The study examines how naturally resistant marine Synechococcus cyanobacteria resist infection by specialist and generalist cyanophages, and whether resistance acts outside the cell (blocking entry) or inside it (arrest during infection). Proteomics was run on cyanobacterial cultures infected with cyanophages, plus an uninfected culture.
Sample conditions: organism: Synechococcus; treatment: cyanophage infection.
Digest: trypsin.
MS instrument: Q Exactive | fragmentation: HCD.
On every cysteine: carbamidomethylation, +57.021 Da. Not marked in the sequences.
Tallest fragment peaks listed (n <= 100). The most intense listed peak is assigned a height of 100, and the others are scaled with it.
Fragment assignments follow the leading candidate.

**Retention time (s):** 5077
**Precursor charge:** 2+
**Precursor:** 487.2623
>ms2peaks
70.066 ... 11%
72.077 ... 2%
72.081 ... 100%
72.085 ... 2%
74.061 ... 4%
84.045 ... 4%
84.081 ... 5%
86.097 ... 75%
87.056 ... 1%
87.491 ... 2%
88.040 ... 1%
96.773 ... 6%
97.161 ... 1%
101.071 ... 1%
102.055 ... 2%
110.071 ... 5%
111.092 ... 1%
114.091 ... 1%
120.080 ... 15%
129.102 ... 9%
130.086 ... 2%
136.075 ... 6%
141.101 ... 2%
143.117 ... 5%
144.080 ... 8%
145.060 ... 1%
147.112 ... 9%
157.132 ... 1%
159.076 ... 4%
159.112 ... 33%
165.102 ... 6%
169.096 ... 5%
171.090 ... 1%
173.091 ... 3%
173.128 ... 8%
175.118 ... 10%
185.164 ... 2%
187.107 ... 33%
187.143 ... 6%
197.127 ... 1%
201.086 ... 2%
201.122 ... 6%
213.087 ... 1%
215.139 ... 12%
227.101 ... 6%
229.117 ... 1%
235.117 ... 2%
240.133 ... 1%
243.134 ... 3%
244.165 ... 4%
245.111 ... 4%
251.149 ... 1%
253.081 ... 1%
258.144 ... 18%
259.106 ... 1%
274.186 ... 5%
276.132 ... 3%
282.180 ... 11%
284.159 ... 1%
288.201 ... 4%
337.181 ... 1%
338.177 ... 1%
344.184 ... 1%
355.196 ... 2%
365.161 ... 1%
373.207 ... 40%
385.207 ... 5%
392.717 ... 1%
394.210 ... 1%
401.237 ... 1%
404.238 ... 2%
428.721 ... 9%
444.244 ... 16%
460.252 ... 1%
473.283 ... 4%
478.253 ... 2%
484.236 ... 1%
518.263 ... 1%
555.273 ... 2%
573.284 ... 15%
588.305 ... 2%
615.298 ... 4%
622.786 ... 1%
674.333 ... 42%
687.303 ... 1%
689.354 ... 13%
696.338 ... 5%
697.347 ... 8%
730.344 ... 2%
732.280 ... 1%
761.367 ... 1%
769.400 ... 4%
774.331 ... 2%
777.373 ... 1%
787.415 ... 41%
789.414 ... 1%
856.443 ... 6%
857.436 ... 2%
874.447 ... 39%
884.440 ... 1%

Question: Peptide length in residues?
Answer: Residue count: 9.

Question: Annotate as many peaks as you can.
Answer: y1 (147.112), y3 (373.207), y4 (444.244), y5 (573.284), y6 (674.333), y7 (787.415), y7++ (394.210), y8 (874.447), b2 (187.107), b4 (401.237), y1-H2O (129.102), y1-NH3 (130.086), y2-H2O (258.144), y3-H2O (355.196), y5-H2O (555.273), y7-H2O (769.400), y7-H2O++ (385.207), y8-H2O (856.443), y8-H2O++ (428.721), b2-H2O (169.096), b3-H2O (282.180), a2 (159.112), prec-H2O++ (478.253), EA-CO internal (173.091), SL-CO internal (173.128), LT-CO internal (187.143), LT-H2O internal (197.127), EA internal (201.086), SL internal (201.122), LT internal (215.139), PE internal (227.101), Imm-P (70.066), Imm-V (72.081), Imm-T (74.061), Imm-E-H2O (84.045), Imm-K-NH3 (84.081), Imm-L/I (86.097), Imm-E (102.055)

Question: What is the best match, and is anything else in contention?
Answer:
#1 VSLTEAPEK (99%)

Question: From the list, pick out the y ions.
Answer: y1, y3, y4, y5, y6, y7 and y8.

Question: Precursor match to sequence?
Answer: Calculation gives m/z 487.2637, hence an error of -2.8 ppm.